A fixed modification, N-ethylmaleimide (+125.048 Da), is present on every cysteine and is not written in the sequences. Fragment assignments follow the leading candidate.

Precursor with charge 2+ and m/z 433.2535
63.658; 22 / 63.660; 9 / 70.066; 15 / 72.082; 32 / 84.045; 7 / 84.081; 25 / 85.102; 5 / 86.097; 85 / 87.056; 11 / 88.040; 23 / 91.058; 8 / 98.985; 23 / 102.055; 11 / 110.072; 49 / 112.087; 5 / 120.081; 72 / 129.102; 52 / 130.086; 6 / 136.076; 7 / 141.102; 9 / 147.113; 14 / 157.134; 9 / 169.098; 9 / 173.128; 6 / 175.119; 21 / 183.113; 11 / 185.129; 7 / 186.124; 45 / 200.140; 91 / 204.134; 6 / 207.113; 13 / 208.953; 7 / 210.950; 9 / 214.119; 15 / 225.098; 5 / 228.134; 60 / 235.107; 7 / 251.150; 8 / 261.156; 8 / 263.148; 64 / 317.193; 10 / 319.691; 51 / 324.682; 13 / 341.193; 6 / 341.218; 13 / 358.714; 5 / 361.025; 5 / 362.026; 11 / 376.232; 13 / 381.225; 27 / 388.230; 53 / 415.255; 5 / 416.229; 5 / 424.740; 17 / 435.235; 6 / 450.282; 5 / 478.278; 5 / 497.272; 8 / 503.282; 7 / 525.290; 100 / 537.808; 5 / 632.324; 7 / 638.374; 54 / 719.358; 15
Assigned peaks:
- y1 +R, 175.119
- y3 +AA, 317.193
- y4 +A, 388.230
- y5 +H, 525.290
- y5++, 263.148
- y6 +L, 638.374
- y6++, 319.691
- y7++ +L, 376.232
- b2 +NL, 228.134
- b3 +L, 341.218
- b4 +H, 478.278
- a1, 87.056
- a2, 200.140
- a4, 450.282
- p-NH3++, 424.740
- int(AAA), 214.119
- int(LH), 251.150
- imm(L/I), 86.097
- imm(H), 110.072
- imm(R-NH3), 112.087
Ranking:
- NLLHAAAR (prob. 0.99)
Modified residues: none; Molecular formula: C37H64N14O10; Calculated monoisotopic mass: 864.4930 Da; Mass error: -0.6 ppm; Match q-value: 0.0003; Order taken from the database: none

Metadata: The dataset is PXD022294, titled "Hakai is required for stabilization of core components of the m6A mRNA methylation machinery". Derived from Drosophila melanogaster. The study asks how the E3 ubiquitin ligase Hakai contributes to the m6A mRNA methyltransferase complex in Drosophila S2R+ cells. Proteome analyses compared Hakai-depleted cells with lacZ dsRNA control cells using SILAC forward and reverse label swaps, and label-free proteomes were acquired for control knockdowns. The sample: strain: S2R+; material: cells; genotype: control knockdown (lacZ dsRNA). The enzyme used for digestion was trypsin. The mass spectrometer used was Q Exactive Plus, with HCD as the fragmentation method.